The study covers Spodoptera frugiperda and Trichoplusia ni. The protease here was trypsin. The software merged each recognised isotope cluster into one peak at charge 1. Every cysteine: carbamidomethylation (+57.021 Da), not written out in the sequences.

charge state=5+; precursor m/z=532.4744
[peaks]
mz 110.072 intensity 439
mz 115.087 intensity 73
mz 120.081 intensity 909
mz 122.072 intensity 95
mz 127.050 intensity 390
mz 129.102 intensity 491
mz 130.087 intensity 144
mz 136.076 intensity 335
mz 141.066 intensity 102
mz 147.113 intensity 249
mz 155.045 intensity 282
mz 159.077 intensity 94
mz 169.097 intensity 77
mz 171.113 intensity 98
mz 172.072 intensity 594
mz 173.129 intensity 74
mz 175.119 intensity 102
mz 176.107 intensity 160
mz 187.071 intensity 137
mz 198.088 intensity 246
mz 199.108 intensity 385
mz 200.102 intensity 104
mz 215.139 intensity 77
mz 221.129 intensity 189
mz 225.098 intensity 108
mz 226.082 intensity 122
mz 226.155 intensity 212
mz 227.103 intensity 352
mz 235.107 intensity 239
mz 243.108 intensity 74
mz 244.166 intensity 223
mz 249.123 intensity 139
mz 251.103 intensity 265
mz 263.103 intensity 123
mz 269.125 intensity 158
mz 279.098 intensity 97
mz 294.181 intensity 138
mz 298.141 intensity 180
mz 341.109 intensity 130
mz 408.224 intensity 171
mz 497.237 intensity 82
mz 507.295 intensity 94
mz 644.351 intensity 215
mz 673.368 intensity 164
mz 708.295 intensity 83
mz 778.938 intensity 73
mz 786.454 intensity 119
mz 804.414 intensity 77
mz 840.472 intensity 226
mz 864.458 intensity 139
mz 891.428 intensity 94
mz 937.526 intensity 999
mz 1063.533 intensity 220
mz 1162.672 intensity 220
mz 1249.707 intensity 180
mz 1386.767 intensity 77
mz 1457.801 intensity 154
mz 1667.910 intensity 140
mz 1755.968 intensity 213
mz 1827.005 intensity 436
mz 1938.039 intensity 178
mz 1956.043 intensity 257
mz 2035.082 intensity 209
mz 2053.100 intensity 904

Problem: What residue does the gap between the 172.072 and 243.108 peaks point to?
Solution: Taking the difference yields 71.036, in agreement with alanine (A), residue mass 71.037.

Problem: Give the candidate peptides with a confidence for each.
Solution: GNADFTPEAAQVAHSPKPPVHVNFK [almost certain, 99%]

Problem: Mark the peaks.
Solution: [(937.526, "y8"), (120.081, "Imm-F"), (2053.100, "y19"), (172.072, "b2"), (129.102, "y1-H2O"), (110.072, "Imm-H"), (1827.005, "y17"), (199.108, "int. TP"), (227.103, "int. PE"), (155.045, "b2-NH3"), (1956.043, "y18"), (147.113, "y1"), (235.107, "int. DF-CO"), (840.472, "y7"), (1162.672, "y10"), (644.351, "y5"), (1755.968, "y16"), (226.155, "int. PK"), (2035.082, "y19-H2O"), (221.129, "int. FT-CO"), (1249.707, "y11"), (298.141, "int. PEA"), (1938.039, "y18-H2O"), (408.224, "y3"), (1457.801, "y13"), (130.087, "y1-NH3"), (1667.910, "y15-NH3"), (249.123, "int. FT"), (294.181, "y2"), (187.071, "int. AD"), (341.109, "b4-NH3"), (263.103, "int. DF"), (226.082, "b3-NH3"), (225.098, "b3-H2O"), (200.102, "int. AQ"), (171.113, "int. VA"), (507.295, "y4"), (159.077, "int. AD-CO"), (497.237, "int. PEAAQ"), (1386.767, "y12"), (243.108, "b3"), (778.938, "y14++")]

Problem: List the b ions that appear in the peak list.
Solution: b2 and b3.